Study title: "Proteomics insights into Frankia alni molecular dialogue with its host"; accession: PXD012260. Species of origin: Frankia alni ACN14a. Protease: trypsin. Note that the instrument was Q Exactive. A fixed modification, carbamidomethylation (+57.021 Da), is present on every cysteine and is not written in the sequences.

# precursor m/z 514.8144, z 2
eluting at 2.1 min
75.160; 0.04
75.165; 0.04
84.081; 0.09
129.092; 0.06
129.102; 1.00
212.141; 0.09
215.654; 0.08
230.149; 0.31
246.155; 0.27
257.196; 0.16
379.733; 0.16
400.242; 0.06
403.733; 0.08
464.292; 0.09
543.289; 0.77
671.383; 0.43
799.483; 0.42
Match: TKKKPAEAR
P(correct): 0.99
Lower-ranked matches: none found
Mods: none
Formula: C44H81N15O13
Calculated mass: 1027.6138 Da
Error: +0.4 ppm
Share of listed intensity explained: 65%
Backbone bonds with an ion: 5 of 8
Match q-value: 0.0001
Source protein: Tellurium resistance protein (FRAAL4961, Q0RFY7)
Taxon: Frankia alni
Fragment assignments: imm(K-NH3) = 84.081, b2-H2O = 212.141, b2 = 230.149, y2 = 246.155, internal-KK = 257.196, y7^2+ = 400.242, y8^2+ = 464.292, y5 = 543.289, y6 = 671.383, y7 = 799.483